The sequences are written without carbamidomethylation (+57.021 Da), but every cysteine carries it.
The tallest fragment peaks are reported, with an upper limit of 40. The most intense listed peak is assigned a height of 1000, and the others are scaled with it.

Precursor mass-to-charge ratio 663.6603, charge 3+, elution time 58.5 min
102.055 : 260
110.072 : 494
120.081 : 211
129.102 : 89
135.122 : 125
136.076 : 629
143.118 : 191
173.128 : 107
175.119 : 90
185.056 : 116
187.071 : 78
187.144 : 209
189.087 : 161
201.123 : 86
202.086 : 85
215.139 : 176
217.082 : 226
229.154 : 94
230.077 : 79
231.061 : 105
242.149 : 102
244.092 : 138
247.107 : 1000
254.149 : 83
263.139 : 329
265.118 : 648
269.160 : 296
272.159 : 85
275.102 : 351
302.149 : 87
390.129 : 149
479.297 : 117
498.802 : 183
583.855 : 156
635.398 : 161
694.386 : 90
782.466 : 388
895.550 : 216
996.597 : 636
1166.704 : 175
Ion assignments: 269.160 is y2+ +HL | 479.297 is y4+ +PL | 635.398 is y5+ +R | 782.466 is y6+ +F | 895.550 is y7+ +I | 996.597 is y8+ +T | 498.802 is y8++ | 1166.704 is y10+ +GI | 583.855 is y10++ | 275.102 is b2-H2O+ | 390.129 is b3-H2O+ | 102.055 is a1+ | 265.118 is a2+ | 187.071 is int. GE | 187.144 is int. IT-CO | 215.139 is int. IT | 230.077 is int. DN | 231.061 is int. DD | 244.092 is int. GEG | 254.149 is int. GIT-H2O | 272.159 is int. GIT | 110.072 is imm H | 120.081 is imm F | 136.076 is imm Y
Best hit: EYDDNGEGITIFRPLHL
Estimated probability: 90%
Monoisotopic mass: 1987.9640 Da
Mass error: -2.5 ppm
Taxon: Mus musculus
Neutral mass: 1987.959 Da
Residues the ladder does not order: E1-E7, G8-I9, P14-L15, H16-L17

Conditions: The sample was taken from Mus musculus. Recorded for this sample: treatment: pulsed SILAC heavy lysine diet. Proteolysis was carried out with trypsin. Ion dissociation was performed by HCD.